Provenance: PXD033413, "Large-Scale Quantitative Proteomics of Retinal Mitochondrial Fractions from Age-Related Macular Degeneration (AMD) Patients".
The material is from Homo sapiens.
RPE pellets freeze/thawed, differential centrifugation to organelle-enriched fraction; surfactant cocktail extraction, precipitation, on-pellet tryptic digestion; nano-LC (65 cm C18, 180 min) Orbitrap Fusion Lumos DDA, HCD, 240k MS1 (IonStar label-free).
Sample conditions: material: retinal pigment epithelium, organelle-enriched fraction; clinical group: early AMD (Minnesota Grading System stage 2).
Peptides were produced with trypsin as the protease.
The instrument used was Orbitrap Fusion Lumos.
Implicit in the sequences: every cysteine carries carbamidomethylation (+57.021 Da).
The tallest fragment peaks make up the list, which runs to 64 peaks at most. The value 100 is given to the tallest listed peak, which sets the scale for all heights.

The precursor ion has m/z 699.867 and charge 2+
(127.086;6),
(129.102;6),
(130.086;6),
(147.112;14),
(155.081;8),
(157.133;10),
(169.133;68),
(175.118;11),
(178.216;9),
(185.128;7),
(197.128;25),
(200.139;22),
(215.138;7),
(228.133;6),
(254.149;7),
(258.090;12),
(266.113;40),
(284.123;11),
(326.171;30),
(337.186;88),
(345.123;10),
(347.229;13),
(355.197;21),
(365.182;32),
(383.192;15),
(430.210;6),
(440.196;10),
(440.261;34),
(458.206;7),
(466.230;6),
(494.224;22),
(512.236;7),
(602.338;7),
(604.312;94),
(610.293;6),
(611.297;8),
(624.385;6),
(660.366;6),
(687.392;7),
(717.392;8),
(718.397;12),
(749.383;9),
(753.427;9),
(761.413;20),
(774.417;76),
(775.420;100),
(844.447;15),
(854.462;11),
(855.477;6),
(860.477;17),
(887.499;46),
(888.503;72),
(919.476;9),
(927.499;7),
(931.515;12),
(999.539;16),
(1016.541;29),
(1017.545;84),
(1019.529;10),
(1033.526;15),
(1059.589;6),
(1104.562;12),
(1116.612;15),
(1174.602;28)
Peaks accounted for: y(5) 604.312; y(7) 774.417; y(8) 887.499; b(3)-H2O 266.113; b(4)-H2O 365.182; int(PVE) 326.171; y(9) 1016.541; b(5)-H2O 494.224; a(4) 355.197; b(4) 383.192; y(1) 147.112; y(3) 347.229; b(3) 284.123; int(PCS) 345.123; y(6) 717.392; b(5) 512.236; int(LPCS) 458.206; int(GPV) 254.149; y(1)-NH3 130.086; y(1)-H2O 129.102
Top candidate: EGPVEIGLPCSIK
ID confidence: 99%
Molecular formula: C61H103N15O20S
Cleavages seen: 8 of 12
Taxon: Homo sapiens
Observed mass: 1397.719 Da
Residues the ladder does not order: E1-P3, P9-C10, S11-I12